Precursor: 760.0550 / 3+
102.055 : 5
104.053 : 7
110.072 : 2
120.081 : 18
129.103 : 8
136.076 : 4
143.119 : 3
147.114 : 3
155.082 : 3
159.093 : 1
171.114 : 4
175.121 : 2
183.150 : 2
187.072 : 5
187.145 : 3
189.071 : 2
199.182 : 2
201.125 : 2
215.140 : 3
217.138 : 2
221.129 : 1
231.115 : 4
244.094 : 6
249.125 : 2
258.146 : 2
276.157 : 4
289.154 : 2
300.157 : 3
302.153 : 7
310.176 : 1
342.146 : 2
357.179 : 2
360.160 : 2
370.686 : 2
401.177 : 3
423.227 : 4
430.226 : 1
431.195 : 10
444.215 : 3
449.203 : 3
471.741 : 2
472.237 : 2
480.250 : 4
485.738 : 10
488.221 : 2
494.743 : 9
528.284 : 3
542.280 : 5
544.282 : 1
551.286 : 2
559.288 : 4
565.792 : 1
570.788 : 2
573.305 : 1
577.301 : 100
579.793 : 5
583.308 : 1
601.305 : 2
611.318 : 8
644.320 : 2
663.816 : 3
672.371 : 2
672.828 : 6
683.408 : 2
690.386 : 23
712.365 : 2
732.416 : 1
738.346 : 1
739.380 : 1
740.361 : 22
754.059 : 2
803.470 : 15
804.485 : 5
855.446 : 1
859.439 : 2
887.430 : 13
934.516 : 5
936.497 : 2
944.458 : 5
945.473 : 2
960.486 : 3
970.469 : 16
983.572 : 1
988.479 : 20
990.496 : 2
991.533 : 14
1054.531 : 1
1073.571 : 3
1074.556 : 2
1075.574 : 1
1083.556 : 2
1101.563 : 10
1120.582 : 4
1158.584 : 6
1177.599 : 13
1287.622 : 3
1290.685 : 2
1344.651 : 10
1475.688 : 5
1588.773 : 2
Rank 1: DREPLEFTLGEGMLIPGFEK
Probability correct: 0.99
Modifications: none
Chemical formula: C103H160N24O32S
Precursor error: +3.5 ppm
Intensity explained: 87%
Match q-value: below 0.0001
Species: Nitratidesulfovibrio vulgaris
Residues whose order the peaks leave open: D1-E3, P4-L5
Marked peaks: imm. E = 102.055; imm. M = 104.053; imm. F = 120.081; y1-H2O = 129.103; int LG-CO = 143.119; y1 = 147.114; int PG = 155.082; int LG = 171.114; int GE = 187.072; int TL-CO = 187.145; int GM = 189.071; int TL = 215.140; int FT-CO = 221.129; int FT-H2O = 231.115; int GEG = 244.094; int FT = 249.125; y2-H2O = 258.146; y2 = 276.157; y5++ = 289.154; int LGE = 300.157; int GML = 302.153; int LGEG = 357.179; b6++ = 370.686; b3 = 401.177; y3 = 423.227; int EGML = 431.195; b7++ = 444.215; y4 = 480.250; b8-H2O++ = 485.738; b8++ = 494.743; b9-H2O++ = 542.280; b9++ = 551.286; y5-H2O = 559.288; b10-H2O++ = 570.788; y5 = 577.301; b10++ = 579.793; b5 = 611.318; b11++ = 644.320; y6-H2O = 672.371; b12++ = 672.828; y6 = 690.386; a6 = 712.365; b13++ = 738.346; b6 = 740.361; p-H2O+++ = 754.059; y7 = 803.470; a7 = 859.439; b7 = 887.430; y8 = 934.516; a8 = 960.486; b8-H2O = 970.469; b8 = 988.479; y9 = 991.533; a9 = 1073.571; b9-H2O = 1083.556; b9 = 1101.563; y10 = 1120.582; b10 = 1158.584; y11 = 1177.599; b11 = 1287.622; y12 = 1290.685; b12 = 1344.651; b13 = 1475.688; b14 = 1588.773

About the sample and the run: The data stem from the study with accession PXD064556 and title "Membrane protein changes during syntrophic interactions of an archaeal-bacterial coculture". Species listed for the study: Nitratidesulfovibrio vulgaris str. Hildenborough and Methanococcus maripaludis S2. Sample conditions: material: whole cells; medium: CCMA medium, anaerobic, 37 °C; time: stationary phase. The peptides come from proteins digested with trypsin. MS instrument: Orbitrap Exploris 480 | fragmentation: HCD.